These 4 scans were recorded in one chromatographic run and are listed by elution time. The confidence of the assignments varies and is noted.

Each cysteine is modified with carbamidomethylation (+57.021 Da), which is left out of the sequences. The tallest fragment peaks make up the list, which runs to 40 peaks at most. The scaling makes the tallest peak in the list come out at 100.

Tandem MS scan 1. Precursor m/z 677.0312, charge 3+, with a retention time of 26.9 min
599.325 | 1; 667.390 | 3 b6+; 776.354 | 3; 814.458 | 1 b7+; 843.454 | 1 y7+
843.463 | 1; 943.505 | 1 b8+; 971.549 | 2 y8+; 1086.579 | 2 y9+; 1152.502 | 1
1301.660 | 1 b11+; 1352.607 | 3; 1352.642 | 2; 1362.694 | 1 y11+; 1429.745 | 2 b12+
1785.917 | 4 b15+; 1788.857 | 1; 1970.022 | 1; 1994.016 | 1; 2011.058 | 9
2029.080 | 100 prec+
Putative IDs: {"RPTVNVFEN[Deamidated]KN[Deamidated]KIENPK": "85%", "something else": "15%"}

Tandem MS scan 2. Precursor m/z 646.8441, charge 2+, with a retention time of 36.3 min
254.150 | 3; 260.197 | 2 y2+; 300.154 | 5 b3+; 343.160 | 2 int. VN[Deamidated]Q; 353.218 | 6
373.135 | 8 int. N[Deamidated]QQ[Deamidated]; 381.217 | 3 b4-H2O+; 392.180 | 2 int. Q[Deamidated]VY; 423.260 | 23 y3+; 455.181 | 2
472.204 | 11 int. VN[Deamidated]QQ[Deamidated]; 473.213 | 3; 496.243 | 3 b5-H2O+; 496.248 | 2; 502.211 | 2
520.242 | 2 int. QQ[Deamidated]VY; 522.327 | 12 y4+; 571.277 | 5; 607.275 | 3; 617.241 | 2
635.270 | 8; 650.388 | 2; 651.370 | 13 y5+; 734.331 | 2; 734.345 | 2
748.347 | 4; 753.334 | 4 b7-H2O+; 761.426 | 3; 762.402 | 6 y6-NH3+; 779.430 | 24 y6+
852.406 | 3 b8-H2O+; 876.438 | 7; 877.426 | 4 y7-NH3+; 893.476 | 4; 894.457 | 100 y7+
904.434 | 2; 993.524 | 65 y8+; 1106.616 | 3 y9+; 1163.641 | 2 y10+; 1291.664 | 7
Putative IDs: {"EGIVN[Deamidated]QQ[Deamidated]VYLK": "90%", "EGIVN[Deamidated]Q[Deamidated]QVYLK": "5%"}
Localization is not certain.

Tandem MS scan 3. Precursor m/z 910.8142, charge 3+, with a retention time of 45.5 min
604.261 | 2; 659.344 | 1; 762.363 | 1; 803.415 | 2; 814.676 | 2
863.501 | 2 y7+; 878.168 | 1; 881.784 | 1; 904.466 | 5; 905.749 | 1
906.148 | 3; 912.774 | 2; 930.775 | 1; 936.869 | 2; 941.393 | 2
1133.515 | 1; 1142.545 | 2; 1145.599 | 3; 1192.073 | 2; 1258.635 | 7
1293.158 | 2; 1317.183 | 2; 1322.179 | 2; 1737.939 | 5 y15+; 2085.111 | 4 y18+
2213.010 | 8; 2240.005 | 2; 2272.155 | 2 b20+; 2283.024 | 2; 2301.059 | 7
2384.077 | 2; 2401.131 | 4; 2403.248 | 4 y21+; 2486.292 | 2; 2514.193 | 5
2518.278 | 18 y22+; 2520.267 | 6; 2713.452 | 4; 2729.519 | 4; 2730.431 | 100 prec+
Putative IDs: {"VIDNGFAIYHGPINQ[Deamidated]NLKFENVVK": "30%", "VIDNGFAIYHGPINQN[Deamidated]LKFENVVK": "20%", "VIDNGFAIYHGPIN[Deamidated]QNLKFENVVK": "15%", "something else": "35%"}
Localization is not certain.

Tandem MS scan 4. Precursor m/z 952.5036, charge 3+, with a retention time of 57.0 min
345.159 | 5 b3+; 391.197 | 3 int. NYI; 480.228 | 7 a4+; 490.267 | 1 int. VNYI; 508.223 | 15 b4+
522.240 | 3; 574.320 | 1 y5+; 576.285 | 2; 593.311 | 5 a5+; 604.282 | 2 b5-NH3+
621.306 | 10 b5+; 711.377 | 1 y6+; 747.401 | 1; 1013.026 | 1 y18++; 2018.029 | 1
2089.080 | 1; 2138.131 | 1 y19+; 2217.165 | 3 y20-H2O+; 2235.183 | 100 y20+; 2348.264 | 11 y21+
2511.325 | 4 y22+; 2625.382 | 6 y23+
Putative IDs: {"MVNYIPIEGMVSQ[Deamidated]NVLNKIHNIQ[Deamidated]AK": "20%", "MVNYIPIEGMVSQN[Deamidated]VLNKIHNIQ[Deamidated]AK": "15%", "MVNYIPIEGMVSQ[Deamidated]NVLNKIHN[Deamidated]IQAK": "15%", "MVNYIPIEGMVSQNVLN[Deamidated]KIHNIQ[Deamidated]AK": "15%", "something else": "35%"}
Localization is not certain.

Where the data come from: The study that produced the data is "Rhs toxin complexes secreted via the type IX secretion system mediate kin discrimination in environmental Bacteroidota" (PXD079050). Taxonomy: Chryseobacterium nematophagum. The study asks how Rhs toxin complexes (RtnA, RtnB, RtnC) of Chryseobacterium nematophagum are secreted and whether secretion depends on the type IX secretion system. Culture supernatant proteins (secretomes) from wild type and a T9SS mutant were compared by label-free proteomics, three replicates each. Experimental condition: material: culture supernatant (secreted proteins); genotype: wild type; time: overnight culture; extract: TCA precipitation. Proteolytic enzyme: trypsin. Which instrument? timsTOF HT.